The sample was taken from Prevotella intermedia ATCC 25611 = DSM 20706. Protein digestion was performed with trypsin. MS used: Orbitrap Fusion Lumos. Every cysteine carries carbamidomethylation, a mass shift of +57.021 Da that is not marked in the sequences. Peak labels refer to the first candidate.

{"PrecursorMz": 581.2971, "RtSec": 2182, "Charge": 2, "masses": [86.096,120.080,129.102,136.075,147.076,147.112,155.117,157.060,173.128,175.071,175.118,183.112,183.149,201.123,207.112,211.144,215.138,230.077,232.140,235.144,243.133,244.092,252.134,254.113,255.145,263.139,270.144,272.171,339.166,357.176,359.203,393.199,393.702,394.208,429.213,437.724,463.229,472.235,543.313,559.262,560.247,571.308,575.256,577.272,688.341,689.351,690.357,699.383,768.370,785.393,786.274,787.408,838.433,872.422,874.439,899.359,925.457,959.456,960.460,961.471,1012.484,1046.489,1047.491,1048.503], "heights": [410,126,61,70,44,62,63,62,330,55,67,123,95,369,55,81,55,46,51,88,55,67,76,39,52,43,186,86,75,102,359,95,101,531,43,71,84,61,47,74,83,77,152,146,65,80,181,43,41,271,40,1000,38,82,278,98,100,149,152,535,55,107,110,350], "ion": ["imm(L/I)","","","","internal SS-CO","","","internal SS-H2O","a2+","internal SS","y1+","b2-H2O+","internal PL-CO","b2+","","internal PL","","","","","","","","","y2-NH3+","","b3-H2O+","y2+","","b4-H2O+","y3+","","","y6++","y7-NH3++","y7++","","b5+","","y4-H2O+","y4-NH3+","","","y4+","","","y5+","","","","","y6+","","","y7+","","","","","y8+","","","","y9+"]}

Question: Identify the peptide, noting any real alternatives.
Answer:
1. LSSSPLW[+31.9898]SPR 0.90

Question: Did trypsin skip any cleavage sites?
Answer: None.

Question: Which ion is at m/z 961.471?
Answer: The m/z 961.471 peak is y8+, meaning the last 8 residues (SSPLWSPR), charge 1+.

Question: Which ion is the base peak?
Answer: m/z 787.408 is due to y6+, that is, the last 6 residues (PLWSPR), charge 1+.

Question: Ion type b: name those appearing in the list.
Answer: b2 and b5.